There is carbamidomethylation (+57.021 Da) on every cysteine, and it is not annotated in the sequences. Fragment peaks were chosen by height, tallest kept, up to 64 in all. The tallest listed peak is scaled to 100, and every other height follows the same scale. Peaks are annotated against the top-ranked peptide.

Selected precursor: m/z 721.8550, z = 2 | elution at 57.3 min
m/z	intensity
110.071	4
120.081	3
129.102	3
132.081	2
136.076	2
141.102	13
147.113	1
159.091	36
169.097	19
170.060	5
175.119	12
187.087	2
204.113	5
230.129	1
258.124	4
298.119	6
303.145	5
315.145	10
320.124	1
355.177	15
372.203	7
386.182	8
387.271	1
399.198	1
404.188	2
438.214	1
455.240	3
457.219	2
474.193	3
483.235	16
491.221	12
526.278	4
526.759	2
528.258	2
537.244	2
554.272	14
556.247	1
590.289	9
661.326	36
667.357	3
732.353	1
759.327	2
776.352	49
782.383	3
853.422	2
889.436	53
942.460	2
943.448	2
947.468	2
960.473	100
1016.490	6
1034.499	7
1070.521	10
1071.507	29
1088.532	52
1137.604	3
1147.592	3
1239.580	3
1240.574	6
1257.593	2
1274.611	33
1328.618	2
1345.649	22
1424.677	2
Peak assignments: y9 = 960.473 | y8 = 889.436 | y10 = 1088.532 | y7 = 776.352 | y6 = 661.326 | immonium W = 159.091 | y11 = 1274.611 | y10-NH3 = 1071.507 | y12 = 1345.649 | b2 = 169.097 | b4 = 483.235 | b3 = 355.177 | b5 = 554.272 | a2 = 141.102 | y1 = 175.119 | y4 = 491.221 | y10-H2O = 1070.521 | int(WQ) = 315.145 | y5 = 590.289 | y3-H2O = 386.182 | a5 = 526.278 | int(AW) = 258.124 | b7 = 782.383 | a4 = 455.240 | b6 = 667.357 | y4-NH3 = 474.193 | b5-NH3 = 537.244 | y12-NH3 = 1328.618 | y11-NH3 = 1257.593 | y9-NH3 = 943.448 | y3 = 404.188 | int(AWQA) = 457.219 | y7-NH3 = 759.327 | b8 = 853.422 | y9-H2O = 942.460 | int(AW-CO) = 230.129
Suggested sequence: PAWQAIDAVSNDR
Estimated confidence: high
Alternatives: none close
Modifications: none; Formula: C62H95N19O21; Calculated mass: 1441.6950 Da; Precursor mass error: +0.3 ppm; Cleavages seen: 11 of 12; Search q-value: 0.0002; Observed mass: 1441.695 Da

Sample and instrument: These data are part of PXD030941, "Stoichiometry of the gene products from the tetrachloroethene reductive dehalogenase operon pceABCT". Cleaved with trypsin. Instrument for these spectra: Orbitrap Exploris 480.